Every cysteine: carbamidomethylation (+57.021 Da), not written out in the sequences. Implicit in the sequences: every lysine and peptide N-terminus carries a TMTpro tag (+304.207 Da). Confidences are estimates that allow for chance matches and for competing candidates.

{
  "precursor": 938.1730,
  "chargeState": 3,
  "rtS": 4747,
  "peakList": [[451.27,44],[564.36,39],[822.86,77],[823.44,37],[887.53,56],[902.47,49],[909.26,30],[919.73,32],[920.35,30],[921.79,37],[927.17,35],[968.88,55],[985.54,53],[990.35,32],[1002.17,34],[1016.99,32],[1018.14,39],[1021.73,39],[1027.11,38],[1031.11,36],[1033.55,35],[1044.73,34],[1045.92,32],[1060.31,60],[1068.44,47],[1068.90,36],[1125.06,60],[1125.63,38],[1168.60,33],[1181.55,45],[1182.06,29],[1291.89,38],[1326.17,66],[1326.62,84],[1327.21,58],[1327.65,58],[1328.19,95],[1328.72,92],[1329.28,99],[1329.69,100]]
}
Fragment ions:
  451.27 y(1)
  564.36 y(2)
  822.86 b(10)(2+)
  887.53 b(11)(2+)
  1068.44 b(14)(2+)
  1125.06 b(15)(2+)
  1168.60 y(7)
  1181.55 b(16)(2+)
Peptide candidates:
#1 GFGACTAQKDEACMLLK: probable, 90%
Modified residues: only the fixed ones
Calculated mass: 2811.4903 Da
Bond coverage: 5 of 16
Neutral mass: 2811.497 Da
Order taken from the database: G1-D10, A12-M14

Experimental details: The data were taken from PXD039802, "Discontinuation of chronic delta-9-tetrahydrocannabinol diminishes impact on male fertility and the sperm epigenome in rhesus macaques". The biological source of the sample is Macaca mulatta. Recorded for this sample: run type: fraction series; material: seminal fluid; mixed conditions: pre-THC, moderate THC, heavy THC and post-discontinuation samples plus pooled reference. Digestion enzyme: trypsin. For these measurements the instrument was Orbitrap Fusion. Fragment masses are of low resolution, good to about 0.5 m/z.